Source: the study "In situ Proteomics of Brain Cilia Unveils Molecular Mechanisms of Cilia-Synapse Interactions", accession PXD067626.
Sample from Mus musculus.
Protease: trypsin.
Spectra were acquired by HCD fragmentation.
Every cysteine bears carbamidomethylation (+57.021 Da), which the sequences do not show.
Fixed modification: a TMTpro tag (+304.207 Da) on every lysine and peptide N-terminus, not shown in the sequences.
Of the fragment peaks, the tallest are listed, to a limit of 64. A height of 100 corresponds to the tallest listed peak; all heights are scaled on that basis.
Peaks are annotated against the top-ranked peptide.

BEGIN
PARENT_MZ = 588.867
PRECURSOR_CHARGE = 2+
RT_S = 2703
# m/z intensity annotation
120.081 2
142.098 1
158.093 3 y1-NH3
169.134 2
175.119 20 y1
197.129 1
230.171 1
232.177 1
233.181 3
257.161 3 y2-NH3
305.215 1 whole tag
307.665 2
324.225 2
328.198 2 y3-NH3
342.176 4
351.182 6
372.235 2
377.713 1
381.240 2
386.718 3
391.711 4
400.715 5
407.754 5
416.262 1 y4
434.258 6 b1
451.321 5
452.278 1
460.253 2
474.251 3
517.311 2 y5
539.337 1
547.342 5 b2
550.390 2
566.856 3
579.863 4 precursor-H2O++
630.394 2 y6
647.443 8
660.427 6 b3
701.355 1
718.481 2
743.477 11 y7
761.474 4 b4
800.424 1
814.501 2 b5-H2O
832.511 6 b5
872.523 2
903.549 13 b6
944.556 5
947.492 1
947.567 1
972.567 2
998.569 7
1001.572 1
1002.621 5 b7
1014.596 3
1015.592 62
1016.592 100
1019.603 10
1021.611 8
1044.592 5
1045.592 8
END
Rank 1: ELLTAAVR (0.99)
Modified residues: only the fixed ones; Chemical formula: C46[13C]7H94N12[15N]2O15; Calculated mass: 1175.7199 Da; Intensity explained: 25%; Cleavages seen: 7 of 7; Species: Mus musculus; Order not shown by the fragments: none